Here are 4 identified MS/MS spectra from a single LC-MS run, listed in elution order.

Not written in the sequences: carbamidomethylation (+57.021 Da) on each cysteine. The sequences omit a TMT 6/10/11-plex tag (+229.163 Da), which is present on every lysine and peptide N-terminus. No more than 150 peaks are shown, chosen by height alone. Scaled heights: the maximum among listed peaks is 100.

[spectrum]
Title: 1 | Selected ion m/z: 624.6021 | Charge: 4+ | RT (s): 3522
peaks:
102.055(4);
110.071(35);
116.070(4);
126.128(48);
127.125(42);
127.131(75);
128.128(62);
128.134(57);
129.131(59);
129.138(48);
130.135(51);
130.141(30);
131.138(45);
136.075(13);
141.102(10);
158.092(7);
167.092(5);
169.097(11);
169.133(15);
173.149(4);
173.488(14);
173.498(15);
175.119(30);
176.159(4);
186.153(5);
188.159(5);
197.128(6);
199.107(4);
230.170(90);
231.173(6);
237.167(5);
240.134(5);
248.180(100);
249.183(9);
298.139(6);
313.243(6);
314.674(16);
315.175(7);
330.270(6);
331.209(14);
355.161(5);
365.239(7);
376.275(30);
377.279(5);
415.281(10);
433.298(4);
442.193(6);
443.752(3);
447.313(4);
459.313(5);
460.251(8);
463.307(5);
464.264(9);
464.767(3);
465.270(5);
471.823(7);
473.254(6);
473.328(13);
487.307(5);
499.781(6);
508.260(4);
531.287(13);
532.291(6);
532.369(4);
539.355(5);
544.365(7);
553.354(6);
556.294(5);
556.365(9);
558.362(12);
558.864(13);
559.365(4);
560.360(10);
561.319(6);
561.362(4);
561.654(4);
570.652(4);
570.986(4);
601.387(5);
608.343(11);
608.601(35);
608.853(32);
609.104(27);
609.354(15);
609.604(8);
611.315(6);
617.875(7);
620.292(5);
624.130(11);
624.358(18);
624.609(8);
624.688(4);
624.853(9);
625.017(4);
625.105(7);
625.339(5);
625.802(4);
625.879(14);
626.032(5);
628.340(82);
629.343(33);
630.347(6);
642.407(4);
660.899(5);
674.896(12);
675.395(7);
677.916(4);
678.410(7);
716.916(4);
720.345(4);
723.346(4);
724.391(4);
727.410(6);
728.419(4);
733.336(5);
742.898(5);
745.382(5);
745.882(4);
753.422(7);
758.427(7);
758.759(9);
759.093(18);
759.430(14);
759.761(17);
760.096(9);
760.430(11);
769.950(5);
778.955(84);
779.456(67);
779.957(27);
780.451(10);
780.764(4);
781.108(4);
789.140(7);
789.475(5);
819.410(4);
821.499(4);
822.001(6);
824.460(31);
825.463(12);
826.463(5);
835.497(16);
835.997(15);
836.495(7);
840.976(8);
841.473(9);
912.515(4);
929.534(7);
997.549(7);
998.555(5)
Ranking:
1. LKEIYENM[Oxidation]APGENKR: high
Formula: C101[13C]12H186N25[15N]3O32S
Monoisotopic mass: 2494.3822 Da
Intensity explained: 40%
Neutral mass: 2494.379 Da
Annotation: 175.119: y1, 929.534: y6, 415.281: b3²⁺, 471.823: b4²⁺, 553.354: b5²⁺, 617.875: b6²⁺, 674.896: b7²⁺, 158.092: y1-NH3, 912.515: y6-NH3, 463.307: b4-NH3²⁺, 608.601: precursor-CH4SO⁴⁺, 102.055: imm E, 136.075: imm Y, 230.170: cleaved tag, 126.128: tag reporter, 127.125: tag reporter, 127.131: tag reporter, 128.128: tag reporter, 128.134: tag reporter, 129.131: tag reporter, 129.138: tag reporter, 130.135: tag reporter, 130.141: tag reporter, 131.138: tag reporter, 231.173: cleaved tag+i, 608.853: precursor-CH4SO⁴⁺+i, 609.104: precursor-CH4SO⁴⁺+2i, 609.354: precursor-CH4SO⁴⁺+3i, 675.395: b7²⁺+i

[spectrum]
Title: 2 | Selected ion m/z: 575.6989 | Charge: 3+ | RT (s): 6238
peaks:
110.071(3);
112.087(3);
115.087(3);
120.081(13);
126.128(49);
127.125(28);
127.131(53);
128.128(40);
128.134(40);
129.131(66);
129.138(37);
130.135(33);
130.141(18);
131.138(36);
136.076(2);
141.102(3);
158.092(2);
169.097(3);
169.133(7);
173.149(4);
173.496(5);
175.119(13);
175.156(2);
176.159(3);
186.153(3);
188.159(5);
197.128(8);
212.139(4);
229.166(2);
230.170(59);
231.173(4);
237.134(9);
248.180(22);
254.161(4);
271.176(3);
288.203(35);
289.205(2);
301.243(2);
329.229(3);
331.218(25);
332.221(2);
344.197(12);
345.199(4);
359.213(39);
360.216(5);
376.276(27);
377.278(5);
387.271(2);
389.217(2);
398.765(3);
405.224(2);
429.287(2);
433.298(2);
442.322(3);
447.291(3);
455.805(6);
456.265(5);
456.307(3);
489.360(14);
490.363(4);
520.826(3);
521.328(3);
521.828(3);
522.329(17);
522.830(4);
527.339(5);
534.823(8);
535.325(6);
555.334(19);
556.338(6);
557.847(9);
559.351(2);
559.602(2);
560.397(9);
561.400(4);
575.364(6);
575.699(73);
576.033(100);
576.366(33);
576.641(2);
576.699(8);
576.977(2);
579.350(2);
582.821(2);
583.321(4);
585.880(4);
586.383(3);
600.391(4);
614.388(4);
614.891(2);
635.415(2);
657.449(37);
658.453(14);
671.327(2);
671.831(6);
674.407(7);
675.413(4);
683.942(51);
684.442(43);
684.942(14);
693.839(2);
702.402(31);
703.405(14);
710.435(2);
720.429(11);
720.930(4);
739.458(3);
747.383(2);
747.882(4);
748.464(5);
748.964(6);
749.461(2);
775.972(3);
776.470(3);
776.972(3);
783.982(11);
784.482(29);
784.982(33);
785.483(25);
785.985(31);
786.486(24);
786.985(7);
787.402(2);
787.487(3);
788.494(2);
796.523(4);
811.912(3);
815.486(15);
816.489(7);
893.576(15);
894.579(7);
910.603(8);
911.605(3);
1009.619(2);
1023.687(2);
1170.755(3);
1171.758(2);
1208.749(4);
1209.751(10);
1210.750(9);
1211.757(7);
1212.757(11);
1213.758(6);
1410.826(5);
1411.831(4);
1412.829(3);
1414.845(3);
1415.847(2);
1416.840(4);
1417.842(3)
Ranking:
1. EPVFIPRPAIK: very high
Formula: C77[13C]8H139N17[15N]2O18
Monoisotopic mass: 1724.0755 Da
Intensity explained: 71%
Neutral mass: 1724.075 Da
Annotation: 376.276: y1, 489.360: y2, 560.397: y3, 657.449: y4, 329.229: y4²⁺, 910.603: y6, 455.805: y6²⁺, 1023.687: y7, 1170.755: y8, 585.880: y8²⁺, 635.415: y9²⁺, 683.942: y10²⁺, 359.213: b1, 456.265: b2, 555.334: b3, 702.402: b4, 815.486: b5, 534.823: b7²⁺, 796.523: y5-NH3, 398.765: y5-NH3²⁺, 893.576: y6-NH3, 447.291: y6-NH3²⁺, 331.218: a1, 527.339: a3, 674.407: a4, 787.487: a5, 575.699: precursor³⁺, 141.102: internal-PA-CO, 169.097: internal-PA, 169.133: internal-PV-CO, 197.128: internal-PV, 254.161: internal-PR, 344.197: internal-PVF, 710.435: internal-PVFIPR, 112.087: imm R-NH3, 120.081: imm F, 230.170: cleaved tag, 126.128: tag reporter, 127.125: tag reporter, 127.131: tag reporter, 128.128: tag reporter, 128.134: tag reporter, 129.131: tag reporter, 129.138: tag reporter, 130.135: tag reporter, 130.141: tag reporter, 131.138: tag reporter, 231.173: cleaved tag+i, 332.221: a1+i, 345.199: internal-PVF+i, 360.216: b1+i, 377.278: y1+i, 456.307: y6²⁺+i, 490.363: y2+i, 535.325: b7²⁺+i, 556.338: b3+i, 561.400: y3+i, 576.033: precursor³⁺+i, 576.366: precursor³⁺+2i, 576.699: precursor³⁺+3i, 586.383: y8²⁺+i, 658.453: y4+i, 675.413: a4+i, 684.442: y10²⁺+i, 684.942: y10²⁺+2i, 703.405: b4+i, 788.494: a5+i, 816.489: b5+i, 894.579: y6-NH3+i, 911.605: y6+i, 1171.758: y8+i

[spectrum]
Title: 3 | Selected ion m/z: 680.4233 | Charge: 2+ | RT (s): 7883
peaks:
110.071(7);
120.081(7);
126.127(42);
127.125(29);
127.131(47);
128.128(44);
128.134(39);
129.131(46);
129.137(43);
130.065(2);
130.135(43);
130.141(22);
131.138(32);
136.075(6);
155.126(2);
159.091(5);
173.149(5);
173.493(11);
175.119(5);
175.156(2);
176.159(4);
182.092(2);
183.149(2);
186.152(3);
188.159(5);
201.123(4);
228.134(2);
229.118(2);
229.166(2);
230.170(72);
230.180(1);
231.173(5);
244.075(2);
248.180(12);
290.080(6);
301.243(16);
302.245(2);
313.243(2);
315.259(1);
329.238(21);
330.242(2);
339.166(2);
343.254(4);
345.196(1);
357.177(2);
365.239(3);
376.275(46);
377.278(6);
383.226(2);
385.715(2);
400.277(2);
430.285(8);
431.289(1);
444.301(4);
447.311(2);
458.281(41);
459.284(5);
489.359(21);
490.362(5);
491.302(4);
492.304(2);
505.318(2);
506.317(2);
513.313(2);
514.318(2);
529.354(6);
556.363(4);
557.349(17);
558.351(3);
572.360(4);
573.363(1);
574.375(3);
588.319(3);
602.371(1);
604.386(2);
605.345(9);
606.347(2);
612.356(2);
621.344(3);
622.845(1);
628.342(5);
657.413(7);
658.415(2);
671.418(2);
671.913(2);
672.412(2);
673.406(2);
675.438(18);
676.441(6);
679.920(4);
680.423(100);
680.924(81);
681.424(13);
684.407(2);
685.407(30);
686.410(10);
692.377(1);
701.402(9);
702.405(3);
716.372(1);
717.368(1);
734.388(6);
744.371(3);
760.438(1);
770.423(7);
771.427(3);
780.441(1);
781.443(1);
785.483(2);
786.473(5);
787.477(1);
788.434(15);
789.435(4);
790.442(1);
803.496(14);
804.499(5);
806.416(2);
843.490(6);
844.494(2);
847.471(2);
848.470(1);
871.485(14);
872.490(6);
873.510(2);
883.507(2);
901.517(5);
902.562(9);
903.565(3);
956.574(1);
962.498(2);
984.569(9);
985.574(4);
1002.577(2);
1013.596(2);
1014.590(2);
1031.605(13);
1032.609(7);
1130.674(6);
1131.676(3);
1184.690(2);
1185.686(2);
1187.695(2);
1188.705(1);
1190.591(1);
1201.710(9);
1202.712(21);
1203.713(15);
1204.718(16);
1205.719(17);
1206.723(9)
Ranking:
1. VEVQWLK: very high
Formula: C59[13C]8H108N12[15N]2O15
Monoisotopic mass: 1358.8328 Da
Intensity explained: 75%
Neutral mass: 1358.832 Da
Annotation: 376.275: y1, 489.359: y2, 675.438: y3, 803.496: y4, 902.562: y5, 1031.605: y6, 329.238: b1, 458.281: b2, 557.349: b3, 685.407: b4, 871.485: b5, 984.569: b6, 785.483: y4-H2O, 786.473: y4-NH3, 1013.596: y6-H2O, 301.243: a1, 430.285: a2, 529.354: a3, 657.413: a4, 843.490: a5, 956.574: a6, 671.418: precursor-H2O²⁺, 680.423: precursor²⁺, 201.123: internal-EV-CO, 228.134: internal-VQ, 229.118: internal-EV, 339.166: internal-EVQ-H2O, 357.177: internal-EVQ, 159.091: imm W, 230.170: cleaved tag, 126.127: tag reporter, 127.125: tag reporter, 127.131: tag reporter, 128.128: tag reporter, 128.134: tag reporter, 129.131: tag reporter, 129.137: tag reporter, 130.135: tag reporter, 130.141: tag reporter, 131.138: tag reporter, 231.173: cleaved tag+i, 302.245: a1+i, 330.242: b1+i, 377.278: y1+i, 431.289: a2+i, 459.284: b2+i, 490.362: y2+i, 558.351: b3+i, 658.415: a4+i, 676.441: y3+i, 680.924: precursor²⁺+i, 681.424: precursor²⁺+2i, 686.410: b4+i, 787.477: y4-NH3+i, 804.499: y4+i, 844.494: a5+i, 872.490: b5+i, 903.565: y5+i, 985.574: b6+i, 1014.590: y6-H2O+i, 1032.609: y6+i

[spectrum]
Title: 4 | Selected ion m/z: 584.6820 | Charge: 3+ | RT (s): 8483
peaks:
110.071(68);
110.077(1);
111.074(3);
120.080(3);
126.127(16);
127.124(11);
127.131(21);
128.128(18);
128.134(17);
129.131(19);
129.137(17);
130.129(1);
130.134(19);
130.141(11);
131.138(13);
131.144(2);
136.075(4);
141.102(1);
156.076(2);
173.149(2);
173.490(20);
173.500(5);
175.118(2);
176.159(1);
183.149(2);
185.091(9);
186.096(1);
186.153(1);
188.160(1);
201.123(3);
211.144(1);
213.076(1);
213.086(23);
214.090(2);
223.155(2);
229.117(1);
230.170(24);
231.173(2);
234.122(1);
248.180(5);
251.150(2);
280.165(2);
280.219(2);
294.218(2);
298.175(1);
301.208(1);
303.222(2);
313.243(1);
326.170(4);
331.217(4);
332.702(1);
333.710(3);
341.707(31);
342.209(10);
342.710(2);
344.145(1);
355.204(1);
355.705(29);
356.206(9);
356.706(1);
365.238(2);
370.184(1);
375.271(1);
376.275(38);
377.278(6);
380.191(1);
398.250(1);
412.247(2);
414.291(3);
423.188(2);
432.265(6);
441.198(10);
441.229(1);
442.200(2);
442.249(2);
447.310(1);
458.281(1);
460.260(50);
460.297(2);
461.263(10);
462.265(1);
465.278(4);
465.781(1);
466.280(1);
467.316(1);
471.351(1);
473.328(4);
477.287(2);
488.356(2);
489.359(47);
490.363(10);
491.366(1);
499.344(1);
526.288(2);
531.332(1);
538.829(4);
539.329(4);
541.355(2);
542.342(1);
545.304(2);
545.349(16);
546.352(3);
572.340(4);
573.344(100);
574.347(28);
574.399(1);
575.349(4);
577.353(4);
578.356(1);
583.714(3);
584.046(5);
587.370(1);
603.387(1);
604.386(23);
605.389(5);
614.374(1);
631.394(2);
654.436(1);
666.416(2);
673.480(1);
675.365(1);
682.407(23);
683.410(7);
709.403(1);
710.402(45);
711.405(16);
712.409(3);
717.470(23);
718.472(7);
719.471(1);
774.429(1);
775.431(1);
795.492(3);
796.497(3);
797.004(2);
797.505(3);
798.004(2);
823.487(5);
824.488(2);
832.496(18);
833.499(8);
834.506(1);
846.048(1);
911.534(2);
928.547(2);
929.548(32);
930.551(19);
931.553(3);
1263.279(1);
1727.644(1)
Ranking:
1. TELHIPDLDLK: very high
Formula: C74[13C]8H136N16[15N]2O23
Monoisotopic mass: 1751.0235 Da
Intensity explained: 83%
Protein: Basigin (BSG, A0A0B8RT65)
Position in protein: 167-177
Neutral mass: 1751.024 Da
Annotation: 376.275: y1, 489.359: y2, 604.386: y3, 717.470: y4, 832.496: y5, 929.548: y6, 465.278: y6²⁺, 331.217: b1, 460.260: b2, 573.344: b3, 710.402: b4, 355.705: b4²⁺, 823.487: b5, 412.247: b5²⁺, 471.351: y2-H2O, 911.534: y6-H2O, 442.249: b2-H2O, 303.222: a1, 432.265: a2, 545.349: a3, 682.407: a4, 795.492: a5, 183.149: internal-IP-CO, 185.091: internal-PD-CO, 201.123: internal-DL-CO, 211.144: internal-IP, 213.086: internal-PD, 223.155: internal-LH-CO, 229.117: internal-DL, 251.150: internal-LH, 326.170: internal-IPD, 344.145: internal-DLD, 380.191: internal-ELH, 441.198: internal-PDLD, 110.071: imm H, 230.170: cleaved tag, 126.127: tag reporter, 127.124: tag reporter, 127.131: tag reporter, 128.128: tag reporter, 128.134: tag reporter, 129.131: tag reporter, 129.137: tag reporter, 130.129: tag reporter, 130.134: tag reporter, 130.141: tag reporter, 131.138: tag reporter, 131.144: tag reporter, 111.074: imm H+i, 186.096: internal-PD-CO+i, 214.090: internal-PD+i, 231.173: cleaved tag+i, 356.206: b4²⁺+i, 356.706: b4²⁺+2i, 377.278: y1+i, 442.200: internal-PDLD+i, 461.263: b2+i, 462.265: b2+2i, 465.781: y6²⁺+i, 466.280: y6²⁺+2i, 490.363: y2+i, 491.366: y2+2i, 546.352: a3+i, 574.347: b3+i, 575.349: b3+2i, 605.389: y3+i, 683.410: a4+i, 711.405: b4+i, 712.409: b4+2i, 718.472: y4+i, 719.471: y4+2i, 824.488: b5+i, 833.499: y5+i, 834.506: y5+2i, 930.551: y6+i, 931.553: y6+2i

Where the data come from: The sample was obtained from Sus scrofa domesticus. Myocardial proteins were digested with trypsin on 30K filters and labelled with TMT10plex. Peptides were separated on a 50 cm C18 nano-column with a 300 min gradient and analysed on an Orbitrap Fusion by DDA with HCD fragmentation. Recorded for this sample: strain: Large White; material: myocardial tissue. Digestion of the proteins employed trypsin. Instrument: Orbitrap Fusion (fragmentation by HCD).